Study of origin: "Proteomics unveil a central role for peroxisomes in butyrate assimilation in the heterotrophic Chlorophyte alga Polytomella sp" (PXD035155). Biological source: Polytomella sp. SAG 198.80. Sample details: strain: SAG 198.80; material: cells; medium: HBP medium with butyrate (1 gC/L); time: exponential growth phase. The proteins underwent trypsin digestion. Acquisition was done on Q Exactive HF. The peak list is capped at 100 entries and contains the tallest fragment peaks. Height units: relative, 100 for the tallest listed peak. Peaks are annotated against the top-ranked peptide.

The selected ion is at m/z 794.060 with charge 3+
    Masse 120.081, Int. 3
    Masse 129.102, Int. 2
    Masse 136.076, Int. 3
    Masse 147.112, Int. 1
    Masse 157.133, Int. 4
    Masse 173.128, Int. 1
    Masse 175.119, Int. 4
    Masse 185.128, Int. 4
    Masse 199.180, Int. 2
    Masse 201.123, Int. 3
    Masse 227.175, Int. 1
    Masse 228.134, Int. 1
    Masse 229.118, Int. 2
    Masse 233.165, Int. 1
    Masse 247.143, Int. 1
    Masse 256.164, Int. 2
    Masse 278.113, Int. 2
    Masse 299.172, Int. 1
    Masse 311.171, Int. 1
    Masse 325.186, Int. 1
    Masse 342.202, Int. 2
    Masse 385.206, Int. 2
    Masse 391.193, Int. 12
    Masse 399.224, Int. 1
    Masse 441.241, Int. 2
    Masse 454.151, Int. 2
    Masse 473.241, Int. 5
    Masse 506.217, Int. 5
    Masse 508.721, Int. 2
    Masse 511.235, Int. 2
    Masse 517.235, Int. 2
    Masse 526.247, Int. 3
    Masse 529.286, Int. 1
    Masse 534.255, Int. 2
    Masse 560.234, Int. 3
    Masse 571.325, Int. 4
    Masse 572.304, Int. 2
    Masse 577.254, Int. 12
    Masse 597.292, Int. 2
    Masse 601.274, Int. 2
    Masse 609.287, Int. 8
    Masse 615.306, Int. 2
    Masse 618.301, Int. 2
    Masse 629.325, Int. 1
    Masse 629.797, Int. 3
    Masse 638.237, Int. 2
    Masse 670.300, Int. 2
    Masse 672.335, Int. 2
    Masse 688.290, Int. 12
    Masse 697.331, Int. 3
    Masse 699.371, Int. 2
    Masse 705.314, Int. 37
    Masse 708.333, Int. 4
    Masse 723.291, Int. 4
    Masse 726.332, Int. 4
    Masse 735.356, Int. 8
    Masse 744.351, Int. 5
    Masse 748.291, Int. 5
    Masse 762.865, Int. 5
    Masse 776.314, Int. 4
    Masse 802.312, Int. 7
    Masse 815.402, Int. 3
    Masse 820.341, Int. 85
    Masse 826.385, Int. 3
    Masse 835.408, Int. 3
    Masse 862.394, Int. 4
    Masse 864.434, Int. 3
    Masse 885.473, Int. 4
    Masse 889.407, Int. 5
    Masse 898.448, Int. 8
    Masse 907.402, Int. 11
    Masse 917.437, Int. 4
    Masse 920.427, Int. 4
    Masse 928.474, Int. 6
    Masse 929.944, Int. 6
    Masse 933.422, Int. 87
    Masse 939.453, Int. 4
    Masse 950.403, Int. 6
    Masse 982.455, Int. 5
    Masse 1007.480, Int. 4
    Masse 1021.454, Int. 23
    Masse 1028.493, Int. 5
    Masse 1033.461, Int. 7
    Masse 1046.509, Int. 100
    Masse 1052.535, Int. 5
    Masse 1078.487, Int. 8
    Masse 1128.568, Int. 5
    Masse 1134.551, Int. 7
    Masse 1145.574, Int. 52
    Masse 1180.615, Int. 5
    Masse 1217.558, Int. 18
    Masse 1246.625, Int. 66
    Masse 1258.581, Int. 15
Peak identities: 136.076 imm Y, 157.133 a(2), 173.128 internal-TV-CO, 175.119 y(1), 185.128 b(2), 199.180 internal-LI-CO, 201.123 internal-TV, 227.175 internal-LI, 228.134 internal-NI, 229.118 internal-ID, 256.164 b(3), 278.113 internal-YN, 342.202 internal-LID, 391.193 y(3), 441.241 b(5), 506.217 y(4), 560.234 y(5)-NH3, 577.254 y(5), 597.292 b(7)-H2O, 615.306 b(7), 688.290 y(6)-NH3, 705.314 y(6), 726.332 b(8)-H2O, 744.351 b(8), 820.341 y(7), 889.407 b(9)-H2O, 907.402 b(9), 933.422 y(8), 1021.454 b(10), 1028.493 y(9)-H2O, 1046.509 y(9), 1134.551 b(11), 1145.574 y(10), 1246.625 y(11)
Leading candidate: AIAQGSSEYNITVLIDQADSER
How sure: 99%
PTMs: none
Molecular formula: C100H162N28O39
Monoisotopic mass: 2379.1554 Da
Intensity explained: 71%
Source protein: ACT domain-containing protein (PPAR00522_LOCUS12570, A0A7S0V0Y4)
Position in protein: 528-549